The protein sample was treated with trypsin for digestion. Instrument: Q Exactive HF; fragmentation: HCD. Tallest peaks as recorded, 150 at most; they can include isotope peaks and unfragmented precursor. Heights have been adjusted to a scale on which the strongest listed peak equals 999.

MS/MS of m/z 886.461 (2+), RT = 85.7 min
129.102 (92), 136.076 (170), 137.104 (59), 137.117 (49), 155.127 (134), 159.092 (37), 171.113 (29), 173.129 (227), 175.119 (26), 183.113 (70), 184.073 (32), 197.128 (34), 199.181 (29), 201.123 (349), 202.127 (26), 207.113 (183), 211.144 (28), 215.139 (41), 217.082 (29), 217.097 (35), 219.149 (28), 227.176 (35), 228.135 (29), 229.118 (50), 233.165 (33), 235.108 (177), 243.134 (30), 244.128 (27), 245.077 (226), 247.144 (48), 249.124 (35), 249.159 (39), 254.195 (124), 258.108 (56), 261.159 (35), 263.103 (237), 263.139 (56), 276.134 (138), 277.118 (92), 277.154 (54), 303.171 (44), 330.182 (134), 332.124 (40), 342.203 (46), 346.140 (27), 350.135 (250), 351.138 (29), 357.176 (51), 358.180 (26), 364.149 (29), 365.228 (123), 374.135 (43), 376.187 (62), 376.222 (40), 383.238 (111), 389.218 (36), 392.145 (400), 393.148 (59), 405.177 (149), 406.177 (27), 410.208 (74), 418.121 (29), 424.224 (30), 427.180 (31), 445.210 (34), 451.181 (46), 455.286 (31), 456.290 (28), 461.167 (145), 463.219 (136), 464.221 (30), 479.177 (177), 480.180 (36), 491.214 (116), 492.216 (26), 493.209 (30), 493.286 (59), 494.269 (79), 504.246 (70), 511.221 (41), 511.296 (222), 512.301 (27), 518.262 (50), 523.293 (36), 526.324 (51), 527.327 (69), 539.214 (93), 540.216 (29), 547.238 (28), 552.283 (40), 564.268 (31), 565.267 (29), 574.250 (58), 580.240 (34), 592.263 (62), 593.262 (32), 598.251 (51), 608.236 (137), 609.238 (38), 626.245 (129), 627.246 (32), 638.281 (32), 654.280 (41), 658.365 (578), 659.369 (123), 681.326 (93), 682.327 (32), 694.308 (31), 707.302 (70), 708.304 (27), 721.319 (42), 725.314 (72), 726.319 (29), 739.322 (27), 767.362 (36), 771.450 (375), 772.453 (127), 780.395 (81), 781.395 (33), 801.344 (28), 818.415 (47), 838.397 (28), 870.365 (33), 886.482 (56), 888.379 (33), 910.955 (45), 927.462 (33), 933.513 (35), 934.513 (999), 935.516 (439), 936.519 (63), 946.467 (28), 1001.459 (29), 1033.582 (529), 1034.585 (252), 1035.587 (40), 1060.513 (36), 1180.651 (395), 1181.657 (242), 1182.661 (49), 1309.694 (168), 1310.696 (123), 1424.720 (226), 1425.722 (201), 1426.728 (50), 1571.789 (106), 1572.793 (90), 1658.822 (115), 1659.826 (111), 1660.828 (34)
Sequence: ISFDEFVYIFQEVK[+8.0142]
Confidence: highly likely, 90%
Molecular formula: C80[13C]6H122N14[15N]2O24
Calculated mass: 1770.8960 Da
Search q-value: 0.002
Measured neutral mass: 1770.907 Da
Assignments: 934.51 (y7), 658.37 (y5), 1033.58 (y8), 935.52 (y7 13C), 392.15 (internal-FDE), 1180.65 (y9), 771.45 (y6), 201.12 (b2), 1034.59 (y8 13C), 350.14 (internal-SFD), 1181.66 (y9 13C), 263.10 (internal-FD), 173.13 (a2), 245.08 (internal-DE), 1424.72 (y11), 511.30 (y4), 1425.72 (y11 13C), 207.11 (internal-SF-28), 235.11 (internal-SF), 479.18 (internal-SFDE), 136.08 (immonium Y), 1309.69 (y10), 405.18 (internal-FQE), 276.13 (internal-FQ), 463.22 (b4), 155.13 (y1), 330.18 (b3-18), 772.45 (y6 13C), 254.20 (y2), 659.37 (y5 13C), 1310.70 (y10 13C), 365.23 (y3-18), 491.21 (internal-DEFV), 1658.82 (y13), 383.24 (y3), 1659.83 (y13 13C), 1571.79 (y12), 539.21 (internal-FDEF), 277.12 (internal-EF), 1572.79 (y12 13C), 494.27 (y4-17), 410.21 (internal-FVY), 183.11 (b2-18), 504.25 (internal-FQEV), 936.52 (y7 13C2), 592.26 (b5), 376.19 (internal-EFV), 393.15 (internal-FDE 13C), 493.29 (y4-18), 574.25 (b5-18), 258.11 (internal-QE), 263.14 (internal-VY), 277.15 (internal-YI), 357.18 (internal-QEV), 229.12 (internal-EV), 1426.73 (y11 13C2), 518.26 (internal-IFQE), 137.12 (y1-18), 1182.66 (y9 13C2), 247.14 (internal-FV), 374.14 (internal-FDE-18), 721.32 (b6-18), 552.28 (internal-YIFQ), 1035.59 (y8 13C2), 332.12 (internal-SFD-18), 376.22 (internal-VYI), 249.16 (internal-YI-28), 523.29 (internal-FVYI), 480.18 (internal-SFDE 13C), 389.22 (internal-IFQ), 249.12 (internal-EF-28), 261.16 (internal-IF), 217.10 (internal-SF-18), 1660.83 (y13 13C2), 445.21 (b4-18), 233.17 (internal-IF-28), 593.26 (b5 13C), 564.27 (a5), 464.22 (b4 13C), 424.22 (internal-YIF), 217.08 (internal-DE-28), 540.22 (internal-FDEF 13C), 351.14 (internal-SFD 13C), 1001.46 (b8), 838.40 (b7), 219.15 (internal-FV-28), 512.30 (y4 13C), 406.18 (internal-FQE 13C), 492.22 (internal-DEFV 13C), 202.13 (b2 13C), 358.18 (internal-QEV 13C)